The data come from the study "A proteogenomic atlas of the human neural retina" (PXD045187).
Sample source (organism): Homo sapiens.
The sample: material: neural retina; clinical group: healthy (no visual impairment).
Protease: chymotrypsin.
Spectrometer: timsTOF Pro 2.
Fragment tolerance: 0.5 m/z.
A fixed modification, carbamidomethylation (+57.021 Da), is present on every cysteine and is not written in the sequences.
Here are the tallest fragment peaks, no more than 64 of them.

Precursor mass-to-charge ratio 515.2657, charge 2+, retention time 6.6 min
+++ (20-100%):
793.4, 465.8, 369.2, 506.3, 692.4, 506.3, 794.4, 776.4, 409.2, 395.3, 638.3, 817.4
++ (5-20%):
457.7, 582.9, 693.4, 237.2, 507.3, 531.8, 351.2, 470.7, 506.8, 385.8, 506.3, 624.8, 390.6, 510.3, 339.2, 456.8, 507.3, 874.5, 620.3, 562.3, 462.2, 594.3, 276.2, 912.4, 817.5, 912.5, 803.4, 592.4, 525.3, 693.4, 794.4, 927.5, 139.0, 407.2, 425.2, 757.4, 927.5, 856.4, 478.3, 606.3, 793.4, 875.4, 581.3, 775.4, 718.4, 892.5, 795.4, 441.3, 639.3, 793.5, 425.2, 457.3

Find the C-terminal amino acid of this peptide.
Histidine (H).

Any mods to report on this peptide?
No reportable modification.

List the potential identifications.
{"VHTSVHGVGH": "99%"}

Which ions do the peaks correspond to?
237.2 b2, 351.2 y4-H2O, 369.2 y4, 407.2 b4-H2O, 425.2 b4, 465.8 y9++, 692.4 y7, 693.4 y7 M+1, 718.4 b7, 775.4 y8-H2O, 793.4 y8, 817.4 b8, 856.4 b9-H2O, 874.5 b9, 875.4 b9 M+1, 912.5 y9-H2O

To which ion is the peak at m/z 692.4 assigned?
m/z 692.4 is assigned as y7, that is, the last 7 residues (SVHGVGH), charge 1+.

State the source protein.
Phosphopentomutase (PGM2, Q96G03), residues 251 to 260.

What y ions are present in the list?
y4, y7, y8 and y9.